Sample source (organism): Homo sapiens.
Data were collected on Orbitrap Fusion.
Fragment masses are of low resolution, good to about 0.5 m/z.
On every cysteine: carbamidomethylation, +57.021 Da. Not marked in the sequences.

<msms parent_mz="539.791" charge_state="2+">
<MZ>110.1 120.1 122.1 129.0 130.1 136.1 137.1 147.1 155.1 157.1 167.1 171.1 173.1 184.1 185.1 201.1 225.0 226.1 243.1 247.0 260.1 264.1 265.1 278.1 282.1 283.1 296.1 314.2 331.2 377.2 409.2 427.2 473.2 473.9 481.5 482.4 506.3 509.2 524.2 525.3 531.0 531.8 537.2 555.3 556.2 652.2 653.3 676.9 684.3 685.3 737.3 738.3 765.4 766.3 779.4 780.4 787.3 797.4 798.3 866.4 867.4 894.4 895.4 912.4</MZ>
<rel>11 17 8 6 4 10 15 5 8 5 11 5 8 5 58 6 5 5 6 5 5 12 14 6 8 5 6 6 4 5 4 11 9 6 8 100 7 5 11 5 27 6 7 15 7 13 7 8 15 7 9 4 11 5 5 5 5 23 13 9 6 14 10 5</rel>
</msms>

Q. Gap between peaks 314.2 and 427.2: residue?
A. The match is leucine or isoleucine (L/I): gap 113.0, residue mass 113.1.

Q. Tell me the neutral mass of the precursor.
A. 1077.567 Da. Working: subtract the proton mass 1.00728 from the m/z, then multiply by 2.

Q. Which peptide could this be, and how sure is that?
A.
* DR(+10.01)LEQLER(+10.01) (confidence 99%)

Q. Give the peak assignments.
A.
m/z 482.4: y7²⁺
m/z 185.1: y1
m/z 531.0: parent-H2O²⁺
m/z 797.4: y6
m/z 684.3: y5
m/z 555.3: y4
m/z 265.1: b2-NH3
m/z 894.4: b7
m/z 798.3: y6+i
m/z 652.2: b5
m/z 264.1: b2-H2O
m/z 524.2: b4
m/z 427.2: y3
m/z 167.1: y1-H2O
m/z 765.4: b6
m/z 866.4: a7
m/z 282.1: b2
m/z 653.3: b5+i
m/z 537.2: y4-H2O
m/z 685.3: y5+i
m/z 506.3: b4-H2O
m/z 556.2: y4+i
m/z 314.2: y2
m/z 278.1: y4²⁺
m/z 296.1: y2-H2O
m/z 779.4: y6-H2O
m/z 377.2: b3-H2O
m/z 525.3: b4+i
m/z 766.3: b6+i
m/z 409.2: y3-H2O